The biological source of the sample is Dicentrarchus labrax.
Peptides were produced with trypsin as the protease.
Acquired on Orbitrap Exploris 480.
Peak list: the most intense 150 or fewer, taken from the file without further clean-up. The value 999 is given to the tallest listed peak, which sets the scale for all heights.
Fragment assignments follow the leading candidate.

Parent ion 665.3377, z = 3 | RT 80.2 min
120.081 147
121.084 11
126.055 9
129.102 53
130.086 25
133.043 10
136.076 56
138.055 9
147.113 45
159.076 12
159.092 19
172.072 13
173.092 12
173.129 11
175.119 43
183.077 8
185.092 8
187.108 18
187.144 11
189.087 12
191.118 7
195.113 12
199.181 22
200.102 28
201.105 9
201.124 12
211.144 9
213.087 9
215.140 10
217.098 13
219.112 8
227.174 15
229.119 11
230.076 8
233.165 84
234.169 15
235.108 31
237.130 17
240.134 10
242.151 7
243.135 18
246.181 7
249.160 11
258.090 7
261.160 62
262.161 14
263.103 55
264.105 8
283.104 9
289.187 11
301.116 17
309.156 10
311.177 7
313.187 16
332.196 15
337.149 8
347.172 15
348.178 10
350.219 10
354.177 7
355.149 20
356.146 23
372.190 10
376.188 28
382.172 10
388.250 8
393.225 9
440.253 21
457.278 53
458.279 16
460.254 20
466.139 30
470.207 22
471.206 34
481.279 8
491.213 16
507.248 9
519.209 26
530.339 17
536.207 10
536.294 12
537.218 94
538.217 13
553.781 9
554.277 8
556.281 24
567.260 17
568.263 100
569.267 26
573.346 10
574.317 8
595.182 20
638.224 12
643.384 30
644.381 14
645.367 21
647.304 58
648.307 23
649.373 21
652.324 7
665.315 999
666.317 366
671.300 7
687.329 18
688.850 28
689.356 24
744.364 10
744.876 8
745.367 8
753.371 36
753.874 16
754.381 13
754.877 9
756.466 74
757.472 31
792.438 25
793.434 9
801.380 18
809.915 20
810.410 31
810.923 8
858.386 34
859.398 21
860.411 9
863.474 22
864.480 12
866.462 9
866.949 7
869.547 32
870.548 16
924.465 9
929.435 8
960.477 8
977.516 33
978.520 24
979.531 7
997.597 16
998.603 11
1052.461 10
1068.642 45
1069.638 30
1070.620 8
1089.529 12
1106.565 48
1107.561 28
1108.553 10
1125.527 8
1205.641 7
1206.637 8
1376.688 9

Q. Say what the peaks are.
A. 175.119 is y1, 530.339 is y4, 645.367 is y5, 792.438 is y6, 863.474 is y7, 977.516 is y8, 1106.565 is y9, 553.781 is y9^2, 1205.641 is y10, 1376.688 is y12, 688.850 is y12^2, 753.371 is y13^2, 809.915 is y14^2, 866.462 is y15^2, 263.103 is b2, 376.188 is b3, 1089.529 is y9-NH3, 744.364 is y13-H2O^2, 235.108 is a2, 283.104 is internal-EGN-H2O, 301.116 is internal-EGN, 120.081 is immonium F, 121.084 is immonium F isotope, 264.105 is b2 isotope, 689.356 is y12^2 isotope, 753.874 is y13^2 isotope, 754.381 is y13^2 2nd isotope, 754.877 is y13^2 3rd isotope, 810.410 is y14^2 isotope, 864.480 is y7 isotope, 978.520 is y8 isotope, 979.531 is y8 2nd isotope, 1107.561 is y9 isotope, 1206.637 is y10 isotope

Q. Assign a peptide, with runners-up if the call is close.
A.
  FDILEGNVENAFDINKR	99%